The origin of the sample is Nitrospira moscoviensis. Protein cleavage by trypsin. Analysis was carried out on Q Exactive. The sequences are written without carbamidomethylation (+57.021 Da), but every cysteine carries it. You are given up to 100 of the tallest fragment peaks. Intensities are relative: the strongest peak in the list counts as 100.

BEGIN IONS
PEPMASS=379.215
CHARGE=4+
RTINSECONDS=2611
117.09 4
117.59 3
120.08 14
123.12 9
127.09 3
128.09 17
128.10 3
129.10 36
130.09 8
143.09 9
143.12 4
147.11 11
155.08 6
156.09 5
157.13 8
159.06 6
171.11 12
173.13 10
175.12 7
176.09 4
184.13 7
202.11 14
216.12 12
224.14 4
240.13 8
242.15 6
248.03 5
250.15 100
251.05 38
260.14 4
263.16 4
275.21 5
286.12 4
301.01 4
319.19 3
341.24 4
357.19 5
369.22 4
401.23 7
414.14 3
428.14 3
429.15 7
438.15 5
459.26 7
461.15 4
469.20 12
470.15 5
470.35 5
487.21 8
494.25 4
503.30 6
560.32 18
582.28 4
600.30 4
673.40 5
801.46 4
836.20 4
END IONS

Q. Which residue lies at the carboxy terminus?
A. K = lysine.

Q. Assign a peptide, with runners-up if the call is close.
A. EKNDLLGALGPMKK (prob. 0.99)

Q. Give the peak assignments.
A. y1-H2O+ = 129.10, y5+ = 560.32, b4-H2O+ = 469.20, y1+ = 147.11, b4+ = 487.21, y1-NH3+ = 130.09, b2-H2O+ = 240.13, y8++ = 401.23, int. LGA = 242.15, y4+ = 503.30, y2+ = 275.21, y6+ = 673.40, b6++ = 357.19, y8+ = 801.46, b5+ = 600.30, b5-H2O+ = 582.28, int. GPM = 286.12

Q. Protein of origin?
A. Hemoglobin-like protein HbN (Modular protein) (Modular protein) (NITMOv2_4131, A0A0K2GHS1), residues 133 to 146.

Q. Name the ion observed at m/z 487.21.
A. m/z 487.21 is labelled b4+, which refers to the first 4 residues (EKND), charge 1+.